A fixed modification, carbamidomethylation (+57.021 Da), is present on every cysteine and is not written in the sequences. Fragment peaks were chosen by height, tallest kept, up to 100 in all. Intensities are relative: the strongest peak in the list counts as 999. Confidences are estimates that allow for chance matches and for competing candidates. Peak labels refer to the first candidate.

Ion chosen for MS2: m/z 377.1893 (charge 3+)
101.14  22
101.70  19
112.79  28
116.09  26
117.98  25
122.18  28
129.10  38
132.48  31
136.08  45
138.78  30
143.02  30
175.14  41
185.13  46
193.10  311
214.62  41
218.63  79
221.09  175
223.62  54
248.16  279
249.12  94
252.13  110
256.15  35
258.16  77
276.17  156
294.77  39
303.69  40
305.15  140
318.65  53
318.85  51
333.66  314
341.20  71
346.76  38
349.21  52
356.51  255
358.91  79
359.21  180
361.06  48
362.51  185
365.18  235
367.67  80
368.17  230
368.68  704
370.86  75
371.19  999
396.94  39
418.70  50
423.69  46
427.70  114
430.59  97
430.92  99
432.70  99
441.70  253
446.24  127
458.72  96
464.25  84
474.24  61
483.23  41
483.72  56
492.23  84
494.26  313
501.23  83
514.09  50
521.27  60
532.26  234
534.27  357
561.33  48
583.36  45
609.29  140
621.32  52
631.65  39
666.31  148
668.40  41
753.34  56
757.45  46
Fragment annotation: 129.10 [y1-H2O], 136.08 [imm. Y], 223.62 [b4-H2O²⁺], 248.16 [y2], 249.12 [int FT], 252.13 [b5-H2O²⁺], 258.16 [b2-H2O], 276.17 [b2], 305.15 [y5²⁺], 318.65 [b6²⁺], 333.66 [y6²⁺], 359.21 [b3-H2O], 368.17 [y7-H2O²⁺], 371.19 [precursor-H2O³⁺], 418.70 [y8-H2O²⁺], 427.70 [y8²⁺], 432.70 [b8-H2O²⁺], 441.70 [b8²⁺], 446.24 [b4-H2O], 464.25 [b4], 483.23 [b9-H2O²⁺], 492.23 [b9²⁺], 494.26 [y4], 501.23 [y9²⁺], 521.27 [b5], 609.29 [y5], 666.31 [y6], 753.34 [y7]
Best match: KFTSGDYT[Dehydrated]TK
Assignment confidence: 0.50
Competing matches: KFTSGD[Dehydrated]YTTK [0.20]
Too few site-determining ions to place the modification firmly.

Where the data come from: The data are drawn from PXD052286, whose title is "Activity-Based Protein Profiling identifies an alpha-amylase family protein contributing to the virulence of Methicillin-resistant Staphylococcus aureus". The sample is from Staphylococcus aureus. Conditions of this sample: strain: USA300 JE2; material: cells; medium: tryptic soy agar with 100 mM MgCl2; time: 24 h growth; extract: streptavidin enrichment of probe-labelled proteins. Peptides were generated by digestion with trypsin. Spectra from LTQ Orbitrap, fragmentation method CID.